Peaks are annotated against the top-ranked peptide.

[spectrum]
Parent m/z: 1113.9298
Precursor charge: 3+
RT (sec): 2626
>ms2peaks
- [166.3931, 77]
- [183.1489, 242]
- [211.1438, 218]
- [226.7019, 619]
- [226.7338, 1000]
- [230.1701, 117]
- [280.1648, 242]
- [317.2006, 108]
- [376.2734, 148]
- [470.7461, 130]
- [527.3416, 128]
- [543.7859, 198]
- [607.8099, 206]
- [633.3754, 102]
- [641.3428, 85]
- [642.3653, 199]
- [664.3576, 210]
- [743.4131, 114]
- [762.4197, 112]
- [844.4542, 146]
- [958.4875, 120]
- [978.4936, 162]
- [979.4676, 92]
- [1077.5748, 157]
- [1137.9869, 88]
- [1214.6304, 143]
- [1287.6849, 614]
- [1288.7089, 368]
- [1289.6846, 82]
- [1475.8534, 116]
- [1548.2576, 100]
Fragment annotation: 376.2734 -> y1, 633.3754 -> y3, 762.4197 -> y4, 978.4936 -> y6, 1077.5748 -> y7, 1287.6849 -> y9, 317.2006 -> b1, 527.3416 -> b3, 642.3653 -> b4, 743.4131 -> b5, 844.4542 -> b6, 958.4875 -> b7, 1214.6304 -> b9, 230.1701 -> cleaved tag, 1288.7089 -> y9 iso1
Rank 1: (tmt)-SPLDTTNQQLISEPLSVPIVTDEEQK(tmt)
Posterior probability: 99%
PTMs: a TMT 6/10/11-plex tag on the N-terminus and a TMT 6/10/11-plex tag on K26; Mass error: -5.6 ppm; Share of listed intensity explained: 42%; Cleavages seen: 13 of 25; Residues the ladder does not order: P2-L3, L10-V17, P18-I19, T21-D22, E24-Q25

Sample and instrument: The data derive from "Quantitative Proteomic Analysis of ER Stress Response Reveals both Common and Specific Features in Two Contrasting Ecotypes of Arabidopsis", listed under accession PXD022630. Organism(s): Arabidopsis thaliana. Sample conditions: material: whole seedlings. For digestion, trypsin was used. Fragmentation: HCD; instrument: Q Exactive.